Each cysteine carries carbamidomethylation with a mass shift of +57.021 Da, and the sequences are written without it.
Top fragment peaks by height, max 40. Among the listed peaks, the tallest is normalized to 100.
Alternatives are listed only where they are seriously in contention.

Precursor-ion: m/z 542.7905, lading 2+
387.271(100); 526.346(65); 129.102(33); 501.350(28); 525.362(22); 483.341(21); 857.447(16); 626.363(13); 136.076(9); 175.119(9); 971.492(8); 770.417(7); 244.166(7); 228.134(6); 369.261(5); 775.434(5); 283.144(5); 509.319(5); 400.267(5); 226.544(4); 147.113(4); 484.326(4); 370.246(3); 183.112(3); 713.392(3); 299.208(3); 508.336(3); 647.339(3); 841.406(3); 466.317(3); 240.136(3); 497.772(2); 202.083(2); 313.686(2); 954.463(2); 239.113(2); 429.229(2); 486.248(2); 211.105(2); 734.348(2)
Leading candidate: INSGSPEPKR
Conf.: near certain
Molecular formula: C45H77N15O16
Monoisotopic mass: 1083.5673 Da
Intensity explained: 18%
Backbone bonds with an ion: 7 of 9
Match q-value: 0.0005
Protein: Large ribosomal subunit protein uL11 (rplK, H9UCM7)
Position in protein: 85-94
Organism: Fervidobacterium pennivorans
Observed mass: 1083.566 Da
Stretches of unproven order: P6-E7, P8-K9
Fragment matches:
y1 +R	175.119
y3 +PK	400.267
y5 +PE	626.363
y5 2+	313.686
y6 +S	713.392
y7 +G	770.417
y8 +S	857.447
y8 2+	429.229
y9 +N	971.492
y9 2+	486.248
b2 +IN	228.134
y9-NH3	954.463
b2-NH3	211.105

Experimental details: The sample was obtained from Fervidobacterium pennivorans DSM 9078. Recorded for this sample: strain: DSM 9078; genome: CP003260. The protein sample was treated with trypsin for digestion. Spectrometer: Orbitrap Exploris 480.